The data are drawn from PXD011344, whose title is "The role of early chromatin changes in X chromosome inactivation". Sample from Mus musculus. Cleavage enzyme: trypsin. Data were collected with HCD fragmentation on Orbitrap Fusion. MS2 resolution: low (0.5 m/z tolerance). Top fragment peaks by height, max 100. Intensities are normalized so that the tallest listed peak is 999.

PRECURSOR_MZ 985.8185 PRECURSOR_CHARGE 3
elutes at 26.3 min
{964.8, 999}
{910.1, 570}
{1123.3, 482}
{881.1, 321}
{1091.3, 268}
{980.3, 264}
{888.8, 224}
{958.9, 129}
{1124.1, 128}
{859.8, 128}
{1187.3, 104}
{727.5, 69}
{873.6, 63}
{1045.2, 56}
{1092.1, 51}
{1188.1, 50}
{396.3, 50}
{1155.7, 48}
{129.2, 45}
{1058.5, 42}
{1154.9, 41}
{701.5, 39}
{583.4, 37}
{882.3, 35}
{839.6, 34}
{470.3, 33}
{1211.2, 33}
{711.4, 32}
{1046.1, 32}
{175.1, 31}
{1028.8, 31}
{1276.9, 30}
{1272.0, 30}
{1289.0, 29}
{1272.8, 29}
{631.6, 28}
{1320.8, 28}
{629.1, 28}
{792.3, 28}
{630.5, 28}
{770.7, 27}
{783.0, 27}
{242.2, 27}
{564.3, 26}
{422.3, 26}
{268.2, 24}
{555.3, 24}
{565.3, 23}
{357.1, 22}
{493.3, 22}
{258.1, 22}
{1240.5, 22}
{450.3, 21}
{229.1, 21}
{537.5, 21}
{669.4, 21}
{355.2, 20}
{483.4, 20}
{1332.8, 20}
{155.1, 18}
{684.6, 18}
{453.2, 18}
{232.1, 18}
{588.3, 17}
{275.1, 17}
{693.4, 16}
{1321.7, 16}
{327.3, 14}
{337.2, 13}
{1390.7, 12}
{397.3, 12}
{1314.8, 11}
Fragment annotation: y(1) +R (175.1) | y(3) +M[+15.9949]M (453.2) | y(8) (1058.5) | y(22)^2+ (1320.8) | y(22)^3+ (881.1) | y(23)^3+ +S (910.1) | b(2) +ID (229.1) | b(5) +SPG (470.3) | b(6) +L (583.4) | y(4)-H2O (564.3) | y(18)^2+ or b(20)^2+ (1123.3) | y(19)^2+ or y(9) (1187.3) | p-H2O^3+ (980.3)
Match: IDSPGLKPASQQVYRKEPYSEEM[+15.9949]MR 50% or IDSPGLKPASQQVYRKEPYSEEMM[+15.9949]R 50%
From protein: Zona occludens protein 1 (Tjp1, B9EHJ3)